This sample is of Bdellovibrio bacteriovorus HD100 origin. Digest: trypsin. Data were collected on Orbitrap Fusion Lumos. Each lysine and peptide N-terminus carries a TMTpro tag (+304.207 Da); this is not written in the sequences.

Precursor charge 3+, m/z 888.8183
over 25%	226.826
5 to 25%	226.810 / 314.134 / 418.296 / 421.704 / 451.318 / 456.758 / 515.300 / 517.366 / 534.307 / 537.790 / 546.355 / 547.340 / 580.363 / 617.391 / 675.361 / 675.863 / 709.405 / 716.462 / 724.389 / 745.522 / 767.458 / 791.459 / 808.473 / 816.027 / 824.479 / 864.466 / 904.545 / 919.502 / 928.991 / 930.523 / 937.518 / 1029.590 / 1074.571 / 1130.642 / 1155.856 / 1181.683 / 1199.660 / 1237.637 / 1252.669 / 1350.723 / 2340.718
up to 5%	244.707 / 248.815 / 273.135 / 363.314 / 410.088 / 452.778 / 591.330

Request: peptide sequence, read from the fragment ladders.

Neutral precursor mass: 2663.433 Da, from m/z 888.8183 at charge 3+.

y ions: C-terminus first, starting mass water plus a proton (19.018):
y1 451.318: +432.300 = K(+304.21)
y2 580.363: +129.045 = E
y3 709.405: +129.042 = E
y4 808.473: +99.068 = V
y5 937.518: +129.045 = E
y6 1074.571: +137.053 = H
y7 1237.637: +163.066 = Y
y8 1350.723: +113.086 = L/I
Taking the last y ion from MH+ leaves 1313.72 = a gap, left open

Starting from a proton (1.007), the b series reads from the N-terminus:
b1 418.296: +417.289 = L/I with the terminal +304.21
b2 517.366: +99.070 = V
b4 767.458: +250.092 = a mass that would fit C + F, or S + Y
b5 930.523: +163.065 = Y
b6 1029.590: +99.067 = V
b7 1130.642: +101.052 = T

b 1130.642 plus y 1350.723 differs from the neutral mass plus two protons by 184.08 = a mass that would fit P + S

Sequence with mass gaps: LV[gap 250.092]YVT[gap 184.08]LYHEVEEK. Any L could be I.

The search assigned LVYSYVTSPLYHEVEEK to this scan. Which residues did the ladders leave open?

- YS: calculated 250.095, observed 250.092
- SP: calculated 184.085, observed 184.08
The peptide's calculated mass is 2663.434 Da.

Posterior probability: 99%
Fragment annotation: y(4) = 808.47; y(3) = 709.41; b(5) = 930.52; y(5) = 937.52; b(4) = 767.46; y(8)++ = 675.86; b(8)-H2O = 1199.66; b(1) = 418.30; y(6)++ = 537.79; y(9)++ = 724.39; y(1) = 451.32; y(6) = 1074.57; y(8) = 1350.72; b(2) = 517.37; y(7) = 1237.64; y(2) = 580.36; b(7) = 1130.64; y(5)-H2O = 919.50; b(13)++ = 928.99; b(6) = 1029.59; b(12)++ = 864.47